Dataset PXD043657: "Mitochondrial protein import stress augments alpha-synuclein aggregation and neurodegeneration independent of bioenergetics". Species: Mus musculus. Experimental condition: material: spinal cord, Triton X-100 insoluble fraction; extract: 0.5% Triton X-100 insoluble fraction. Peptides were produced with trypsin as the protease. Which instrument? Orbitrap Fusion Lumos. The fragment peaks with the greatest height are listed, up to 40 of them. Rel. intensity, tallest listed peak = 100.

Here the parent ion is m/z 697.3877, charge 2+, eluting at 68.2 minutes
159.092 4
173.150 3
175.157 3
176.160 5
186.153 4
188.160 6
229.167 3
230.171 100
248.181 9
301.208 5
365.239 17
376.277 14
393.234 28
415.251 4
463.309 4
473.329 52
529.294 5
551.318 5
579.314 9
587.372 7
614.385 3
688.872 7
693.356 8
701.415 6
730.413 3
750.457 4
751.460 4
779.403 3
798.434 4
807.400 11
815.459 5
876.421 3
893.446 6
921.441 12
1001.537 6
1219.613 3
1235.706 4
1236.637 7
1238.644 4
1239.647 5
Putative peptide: [+229.1629]-YWNNNPK[+229.1629] 0.99
Chemical formula: C59[13C]8H98N14[15N]2O16
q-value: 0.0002
Source protein: Immunoglobulin superfamily member 11 (Igsf11, P0C673)
Protein positions: 321-327
Species: Mus musculus
Precursor neutral mass: 1392.761 Da
Order taken from the database: none
Fragment matches: 159.092 (immonium W) | 230.171 (intact tag) | 365.239 (a1) | 376.277 (y1) | 393.234 (b1) | 473.329 (y2) | 551.318 (a2) | 579.314 (b2) | 587.372 (y3) | 688.872 (parent-NH3++) | 693.356 (b3) | 701.415 (y4) | 779.403 (a4) | 798.434 (y5-NH3) | 807.400 (b4) | 815.459 (y5) | 893.446 (a5) | 921.441 (b5) | 1001.537 (y6)